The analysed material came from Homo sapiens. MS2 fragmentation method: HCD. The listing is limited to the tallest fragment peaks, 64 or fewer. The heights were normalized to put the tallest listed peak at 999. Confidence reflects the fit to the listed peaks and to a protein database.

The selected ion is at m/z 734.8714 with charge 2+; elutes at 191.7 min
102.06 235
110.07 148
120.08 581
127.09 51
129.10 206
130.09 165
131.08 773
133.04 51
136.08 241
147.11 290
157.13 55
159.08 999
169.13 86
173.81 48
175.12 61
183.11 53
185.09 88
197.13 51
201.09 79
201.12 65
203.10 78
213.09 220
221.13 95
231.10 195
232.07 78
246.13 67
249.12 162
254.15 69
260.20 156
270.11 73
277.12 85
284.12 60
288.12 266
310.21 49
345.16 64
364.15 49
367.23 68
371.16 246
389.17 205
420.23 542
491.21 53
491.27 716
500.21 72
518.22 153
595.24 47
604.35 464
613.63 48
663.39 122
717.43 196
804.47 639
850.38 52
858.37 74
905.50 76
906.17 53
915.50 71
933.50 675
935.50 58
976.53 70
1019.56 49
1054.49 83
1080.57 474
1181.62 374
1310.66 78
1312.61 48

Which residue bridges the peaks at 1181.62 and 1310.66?
The gap amounts to 129.04; the matching residue is glutamate (E) at residue mass 129.04.

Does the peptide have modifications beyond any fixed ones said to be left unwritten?
Reportable modification: yes; carbamidomethylation on C11.

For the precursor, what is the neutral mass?
Computed: 1467.728 Da. Method: (m/z − 1.00728) × 2.

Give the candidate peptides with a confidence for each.
SAETFESLLAC[+57.0215]LK, firm

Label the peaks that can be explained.
102.06: imm. E
120.08: imm. F
129.10: y(1)-H2O
130.09: y(1)-NH3
131.08: a(2)
133.04: imm. C(cam)
147.11: y(1)
159.08: b(2)
183.11: internal-SL-H2O
201.09: internal-AE
201.12: internal-SL
203.10: internal-ET-CO
213.09: internal-ET-H2O
221.13: internal-TF-CO
231.10: internal-ET
232.07: internal-AC[+57.0215]
249.12: internal-TF
260.20: y(2)
270.11: b(3)-H2O
277.12: internal-FE
288.12: b(3)
345.16: internal-LAC[+57.0215]
364.15: internal-FES
371.16: b(4)-H2O
389.17: b(4)
420.23: y(3)
491.27: y(4)
518.22: b(5)-H2O
604.35: y(5)
717.43: y(6)
804.47: y(7)
915.50: y(8)-H2O
933.50: y(8)
1080.57: y(9)
1181.62: y(10)
1310.66: y(11)

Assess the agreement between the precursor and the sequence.
Theory gives m/z 734.8712; the error is then +0.2 ppm.

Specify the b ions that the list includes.
b2, b3 and b4.

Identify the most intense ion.
The signal at m/z 159.08 corresponds to b(2), namely the first 2 residues (SA), charge 1+.